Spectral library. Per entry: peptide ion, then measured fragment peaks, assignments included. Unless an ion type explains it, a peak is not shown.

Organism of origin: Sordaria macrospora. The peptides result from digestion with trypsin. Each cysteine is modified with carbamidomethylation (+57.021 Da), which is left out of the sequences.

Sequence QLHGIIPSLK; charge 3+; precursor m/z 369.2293
84.045/3 "imm Q-17"
84.082/9 "imm K-17"
86.097/100 "imm L/I"
110.072/10 "imm H"
129.102/14 "y1-18"
130.086/10 "y1-17"
147.113/17 "y1"
157.098/2 "PS-28 internal"
167.082/8 "PS-18 internal"
185.092/10 "PS internal"
195.088/4 "HG internal"
222.644/9 "y4^2"
242.187/4 "y2-18"
260.197/17 "y2"
280.166/14 "IPS-18 internal"
298.176/6 "IPS internal"
308.172/8 "LHG internal"
347.228/21 "y3"
362.182/10 "b3-17"
418.220/12 "b4-18"
419.204/39 "b4-17"
421.253/3 "LHGI internal"
426.271/8 "y4-18"
436.230/14 "b4"
444.282/76 "y4"
521.320/8 "a5"
531.304/12 "b5-18"
532.289/33 "b5-17"
549.313/22 "b5"
557.365/6 "y5"
645.371/8 "b6-17"
727.470/7 "y7"
Match confidence: confident, 99%

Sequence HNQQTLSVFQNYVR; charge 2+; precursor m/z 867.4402
175.119/17 "y1"
224.115/7 "a2"
234.098/6 "b2-18"
235.082/19 "b2-17"
243.109/12 "NQ internal"
252.109/92 "b2"
362.157/34 "b3-18"
363.141/11 "b3-17"
380.167/20 "b3"
437.252/6 "y3"
508.227/21 "b4"
551.293/11 "y4"
591.263/11 "b5-18"
609.277/7 "b5"
679.354/16 "y5"
704.346/8 "b6-18"
722.361/10 "b6"
809.391/7 "b7"
826.419/50 "y6"
858.436/28 "prec-18^2"
858.927/45 "prec-17^2"
890.447/8 "b8-18"
925.489/25 "y7"
1012.519/99 "y8"
1125.606/64 "y9"
1208.637/5 "y10-18"
1226.656/87 "y10"
1336.696/7 "y11-18"
1337.686/12 "y11-17"
1354.711/76 "y11"
1464.763/9 "y12-18"
1465.742/24 "y12-17"
1482.768/100 "y12"
1579.779/9 "y13-17"
1596.803/59 "y13"
Match confidence: confident, 99%